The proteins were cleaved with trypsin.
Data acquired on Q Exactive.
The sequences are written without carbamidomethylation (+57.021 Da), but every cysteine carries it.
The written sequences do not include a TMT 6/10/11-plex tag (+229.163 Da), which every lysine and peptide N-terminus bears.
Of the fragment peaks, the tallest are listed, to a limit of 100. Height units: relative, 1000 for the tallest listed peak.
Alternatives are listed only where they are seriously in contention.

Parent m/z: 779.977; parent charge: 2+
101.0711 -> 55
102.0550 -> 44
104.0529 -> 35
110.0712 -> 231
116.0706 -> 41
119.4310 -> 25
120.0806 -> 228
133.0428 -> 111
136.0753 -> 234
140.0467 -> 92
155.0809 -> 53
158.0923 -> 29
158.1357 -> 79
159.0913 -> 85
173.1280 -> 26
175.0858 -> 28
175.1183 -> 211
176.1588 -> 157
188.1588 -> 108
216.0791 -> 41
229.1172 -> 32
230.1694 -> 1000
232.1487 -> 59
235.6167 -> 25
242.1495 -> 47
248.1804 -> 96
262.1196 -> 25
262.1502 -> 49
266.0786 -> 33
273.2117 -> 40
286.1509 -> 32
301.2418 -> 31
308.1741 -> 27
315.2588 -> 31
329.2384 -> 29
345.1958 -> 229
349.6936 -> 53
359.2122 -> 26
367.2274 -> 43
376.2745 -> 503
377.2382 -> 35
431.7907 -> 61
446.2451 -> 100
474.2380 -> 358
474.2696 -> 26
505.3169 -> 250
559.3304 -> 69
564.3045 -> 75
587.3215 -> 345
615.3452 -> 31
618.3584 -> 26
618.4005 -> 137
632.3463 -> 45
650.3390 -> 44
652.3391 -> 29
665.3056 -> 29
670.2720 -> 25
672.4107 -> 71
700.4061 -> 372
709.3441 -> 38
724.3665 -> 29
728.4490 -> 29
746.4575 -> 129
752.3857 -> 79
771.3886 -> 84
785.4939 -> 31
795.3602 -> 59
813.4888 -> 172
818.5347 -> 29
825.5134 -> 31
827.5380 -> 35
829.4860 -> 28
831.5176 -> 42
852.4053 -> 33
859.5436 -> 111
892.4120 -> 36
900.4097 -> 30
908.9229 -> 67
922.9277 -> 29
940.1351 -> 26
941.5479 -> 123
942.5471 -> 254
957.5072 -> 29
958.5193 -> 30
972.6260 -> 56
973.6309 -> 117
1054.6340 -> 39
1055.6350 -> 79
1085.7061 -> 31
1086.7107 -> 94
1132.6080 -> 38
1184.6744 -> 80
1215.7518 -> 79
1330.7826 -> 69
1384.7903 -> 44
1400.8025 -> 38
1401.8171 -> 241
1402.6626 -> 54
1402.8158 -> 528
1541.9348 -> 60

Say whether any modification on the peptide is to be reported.
No.

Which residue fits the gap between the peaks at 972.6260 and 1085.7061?
Between the peaks lies a gap of 113.0801, matching leucine or isoleucine (L/I), for which the residue mass is 113.0841.

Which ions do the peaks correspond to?
- 101.0711: immonium Q
- 102.0550: immonium E
- 230.1694: intact tag
- 345.1958: b1
- 376.2745: y1
- 446.2451: a2
- 474.2380: b2
- 505.3169: y2
- 559.3304: a3
- 587.3215: b3
- 618.4005: y3
- 672.4107: a4
- 700.4061: b4
- 728.4490: y4-H2O
- 746.4575: y4
- 785.4939: a5
- 813.4888: b5
- 859.5436: y5
- 941.5479: b6
- 972.6260: y6
- 1054.6340: b7
- 1085.7061: y7

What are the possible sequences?
* DELLLQIEK	almost certain